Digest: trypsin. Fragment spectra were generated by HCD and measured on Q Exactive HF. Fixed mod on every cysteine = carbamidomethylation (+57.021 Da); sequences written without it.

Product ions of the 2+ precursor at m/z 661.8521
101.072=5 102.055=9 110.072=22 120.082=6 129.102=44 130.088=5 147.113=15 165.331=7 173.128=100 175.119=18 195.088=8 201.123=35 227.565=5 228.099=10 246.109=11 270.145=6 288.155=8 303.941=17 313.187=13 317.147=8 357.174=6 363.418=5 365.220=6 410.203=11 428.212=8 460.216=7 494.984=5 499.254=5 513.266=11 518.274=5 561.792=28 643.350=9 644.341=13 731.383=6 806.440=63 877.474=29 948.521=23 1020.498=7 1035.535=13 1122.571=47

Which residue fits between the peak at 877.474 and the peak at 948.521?
The two peaks differ by 71.047; this matches alanine (A), residue mass 71.037.

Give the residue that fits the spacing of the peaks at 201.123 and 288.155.
The residue mass of serine (S) is 87.032, which matches the gap of 87.032.

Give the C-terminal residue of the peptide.
The residue is lysine (K).

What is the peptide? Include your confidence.
SISSAAPSKEAFK
Conf.: very strong, 99%
Other possibilities: none

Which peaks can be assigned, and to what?
m/z 173.128: a_2
m/z 806.440: y_7
m/z 1122.571: y_11
m/z 129.102: y_1-H2O
m/z 201.123: b_2
m/z 877.474: y_8
m/z 561.792: y_11^2
m/z 948.521: y_9
m/z 147.113: y_1
m/z 313.187: internal-PSK
m/z 1035.535: y_10
m/z 246.109: internal-SSA
m/z 513.266: internal-PSKEA
m/z 228.099: internal-SSA-H2O
m/z 102.055: Imm-E
m/z 288.155: b_3
m/z 428.212: b_5-H2O
m/z 317.147: internal-SSAA
m/z 365.220: y_3
m/z 270.145: b_3-H2O
m/z 357.174: b_4-H2O
m/z 120.082: Imm-F
m/z 518.274: y_10^2
m/z 499.254: b_6-H2O
m/z 130.088: y_1-NH3

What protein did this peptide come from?
Caveolae-associated protein 4 (Cavin4, A2AMM0), residues 257 to 269.